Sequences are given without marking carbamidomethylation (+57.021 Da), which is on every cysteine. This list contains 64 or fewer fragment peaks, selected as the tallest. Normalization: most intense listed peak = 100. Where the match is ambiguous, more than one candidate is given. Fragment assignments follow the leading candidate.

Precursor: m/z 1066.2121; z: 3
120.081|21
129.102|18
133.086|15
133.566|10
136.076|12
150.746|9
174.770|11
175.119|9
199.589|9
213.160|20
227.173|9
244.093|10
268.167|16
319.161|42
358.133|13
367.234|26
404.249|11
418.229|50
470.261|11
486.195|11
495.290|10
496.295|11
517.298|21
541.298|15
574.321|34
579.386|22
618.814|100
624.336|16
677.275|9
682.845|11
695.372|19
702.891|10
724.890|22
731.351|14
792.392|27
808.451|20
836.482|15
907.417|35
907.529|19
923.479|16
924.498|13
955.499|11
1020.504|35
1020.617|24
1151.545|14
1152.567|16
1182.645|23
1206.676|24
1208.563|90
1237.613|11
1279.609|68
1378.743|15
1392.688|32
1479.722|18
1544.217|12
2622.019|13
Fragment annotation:
y1-H2O: 129.10
b2: 213.16
int. DAG: 244.09
int. PGL: 268.17
y3: 319.16
int. DAGN: 358.13
b4: 367.23
y4: 418.23
int. LVQE: 470.26
int. PGLVQ: 495.29
y5: 517.30
y6: 574.32
b6: 579.39
int. PGLVQE: 624.34
y8: 792.39
b8: 836.48
y9: 907.42
b9: 907.53
y10: 1020.50
b10: 1020.62
y11: 1151.55
b12: 1206.68
y12: 1208.56
y13: 1279.61
y14: 1392.69
Candidate peptides: {"LVPGLVQEALDAGNAAGDILAGMIDSMGVVGDK": 0.99}
Precursor error: -0.3 ppm; Explained intensity: 58%; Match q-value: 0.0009; Neutral mass: 3195.614 Da; Order taken from the database: L1-V2, P3-G4, L5-V6, Q7-E8, D11-A12, G13-I19, S26-M27, G31-K33

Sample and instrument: Proteolysis: trypsin. Acquired on Orbitrap Exploris 480 with HCD.